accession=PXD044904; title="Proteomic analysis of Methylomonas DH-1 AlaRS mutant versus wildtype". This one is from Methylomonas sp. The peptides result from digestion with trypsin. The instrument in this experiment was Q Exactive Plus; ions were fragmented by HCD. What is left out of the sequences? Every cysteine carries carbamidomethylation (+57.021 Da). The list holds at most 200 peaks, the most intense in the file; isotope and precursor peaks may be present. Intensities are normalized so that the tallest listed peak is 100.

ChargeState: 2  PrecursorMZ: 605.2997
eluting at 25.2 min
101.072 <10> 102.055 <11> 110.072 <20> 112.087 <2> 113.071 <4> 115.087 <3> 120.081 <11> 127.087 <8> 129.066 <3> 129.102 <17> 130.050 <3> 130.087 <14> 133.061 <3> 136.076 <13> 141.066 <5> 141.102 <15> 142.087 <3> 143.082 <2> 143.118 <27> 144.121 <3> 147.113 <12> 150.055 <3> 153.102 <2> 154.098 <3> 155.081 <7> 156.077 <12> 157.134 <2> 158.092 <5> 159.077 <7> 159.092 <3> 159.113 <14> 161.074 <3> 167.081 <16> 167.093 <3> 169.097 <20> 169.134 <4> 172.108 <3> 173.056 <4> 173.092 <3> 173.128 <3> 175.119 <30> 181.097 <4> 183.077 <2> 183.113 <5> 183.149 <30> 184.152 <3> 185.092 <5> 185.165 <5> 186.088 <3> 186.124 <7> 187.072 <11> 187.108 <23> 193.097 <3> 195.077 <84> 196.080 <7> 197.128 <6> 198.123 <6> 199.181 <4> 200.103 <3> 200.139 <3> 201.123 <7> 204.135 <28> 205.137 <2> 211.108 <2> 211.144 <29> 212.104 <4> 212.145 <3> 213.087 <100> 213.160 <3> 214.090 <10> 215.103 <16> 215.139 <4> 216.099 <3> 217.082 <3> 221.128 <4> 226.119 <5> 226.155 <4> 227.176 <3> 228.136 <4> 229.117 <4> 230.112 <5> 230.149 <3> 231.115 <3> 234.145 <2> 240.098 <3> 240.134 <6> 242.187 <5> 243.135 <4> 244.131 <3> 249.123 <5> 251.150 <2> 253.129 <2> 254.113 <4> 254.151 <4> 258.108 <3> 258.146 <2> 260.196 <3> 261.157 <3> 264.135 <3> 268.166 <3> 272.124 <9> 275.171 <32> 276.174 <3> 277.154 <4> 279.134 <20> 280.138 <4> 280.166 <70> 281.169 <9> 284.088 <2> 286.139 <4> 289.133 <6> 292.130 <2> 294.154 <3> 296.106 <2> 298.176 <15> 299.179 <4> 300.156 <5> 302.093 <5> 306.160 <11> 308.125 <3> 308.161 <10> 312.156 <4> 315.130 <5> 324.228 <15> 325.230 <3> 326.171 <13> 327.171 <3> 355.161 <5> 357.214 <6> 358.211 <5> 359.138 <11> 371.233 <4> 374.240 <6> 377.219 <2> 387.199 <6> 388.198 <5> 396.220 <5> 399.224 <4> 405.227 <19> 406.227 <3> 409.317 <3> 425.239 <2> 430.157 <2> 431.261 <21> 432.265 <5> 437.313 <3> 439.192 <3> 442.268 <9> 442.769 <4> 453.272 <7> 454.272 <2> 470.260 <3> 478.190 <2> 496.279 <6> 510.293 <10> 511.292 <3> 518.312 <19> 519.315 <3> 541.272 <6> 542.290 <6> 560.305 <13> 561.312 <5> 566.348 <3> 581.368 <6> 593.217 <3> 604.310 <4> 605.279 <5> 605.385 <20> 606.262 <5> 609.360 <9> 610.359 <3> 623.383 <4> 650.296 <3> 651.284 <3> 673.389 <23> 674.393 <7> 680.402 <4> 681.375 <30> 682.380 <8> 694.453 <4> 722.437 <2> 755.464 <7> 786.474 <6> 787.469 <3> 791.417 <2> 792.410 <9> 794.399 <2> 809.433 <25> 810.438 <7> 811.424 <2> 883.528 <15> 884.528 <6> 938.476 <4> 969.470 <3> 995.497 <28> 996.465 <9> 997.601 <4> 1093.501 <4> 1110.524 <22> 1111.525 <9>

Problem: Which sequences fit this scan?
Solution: VDGEQYIVMR
Est. probability: 0.99

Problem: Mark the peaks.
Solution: {"101.072": "imm Q", "102.055": "imm E", "112.087": "imm R-NH3", "136.076": "imm Y", "158.092": "y1-NH3", "175.119": "y1", "187.108": "a2", "215.103": "b2", "244.131": "a3", "254.113": "b3-H2O", "272.124": "b3", "289.133": "y2-NH3", "306.160": "y2", "315.130": "internal GEQ", "405.227": "y3", "406.227": "y3 M+1", "430.157": "internal DGEQ", "478.190": "internal GEQY", "518.312": "y4", "519.315": "y4 M+1", "681.375": "y5", "682.380": "y5 M+1", "792.410": "y6-NH3", "809.433": "y6", "810.438": "y6 M+1", "938.476": "y7", "995.497": "y8", "1093.501": "y9-NH3", "1110.524": "y9", "1111.525": "y9 M+1"}

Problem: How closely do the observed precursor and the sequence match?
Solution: Error in ppm: -0.9 (calculated m/z 605.3003).